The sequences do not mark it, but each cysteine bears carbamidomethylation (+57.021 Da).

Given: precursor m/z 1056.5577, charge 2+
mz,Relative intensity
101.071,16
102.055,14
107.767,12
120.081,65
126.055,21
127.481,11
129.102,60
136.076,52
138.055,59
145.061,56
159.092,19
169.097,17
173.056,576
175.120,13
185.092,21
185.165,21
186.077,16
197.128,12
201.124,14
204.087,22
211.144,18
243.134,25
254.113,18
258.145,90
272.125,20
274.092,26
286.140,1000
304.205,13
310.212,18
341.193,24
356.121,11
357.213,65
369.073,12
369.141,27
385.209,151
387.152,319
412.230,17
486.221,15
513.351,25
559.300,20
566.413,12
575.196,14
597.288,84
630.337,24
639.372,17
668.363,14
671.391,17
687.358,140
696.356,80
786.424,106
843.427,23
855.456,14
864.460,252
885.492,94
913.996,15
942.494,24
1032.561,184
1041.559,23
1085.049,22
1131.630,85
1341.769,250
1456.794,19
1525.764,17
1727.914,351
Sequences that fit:
- [+43.0058]-ELVPSSDPIVFVVGAFAHGK [confident]
Molecular formula: C98H150N24O28
Precursor error: -2.0 ppm
Matched intensity: 86%
Organism: Homo sapiens
Order not shown by the fragments: P4-S6, P8-I9, H18-K20
Explained peaks: imm. E (102.055), imm. F (120.081), y1-H2O (129.102), a1 (145.061), b1 (173.056), int(PS) (185.092), int(VP) (197.128), int(PI) (211.144), int(PSS-H2O) (254.113), a2 (258.145), int(PSS) (272.125), b2 (286.140), int(LVP) (310.212), y3 (341.193), a3 (357.213), b3 (385.209), int(PSSD) (387.152), y4 (412.230), y5 (559.300), int(PSSDPI) (597.288), y6 (630.337), y13²⁺ (671.391), y7 (687.358), y8 (786.424), y17-H2O²⁺ (855.456), y17²⁺ (864.460), y9 (885.492), y18²⁺ (913.996), y10 (1032.561), y11 (1131.630), y13 (1341.769), y14 (1456.794), y17 (1727.914)

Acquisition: organism=Homo sapiens. Recorded for this sample: material: bladder tissue; method: LC-MS/MS, Q Exactive HF. The peptides come from proteins digested with trypsin. Fragmentation | HCD.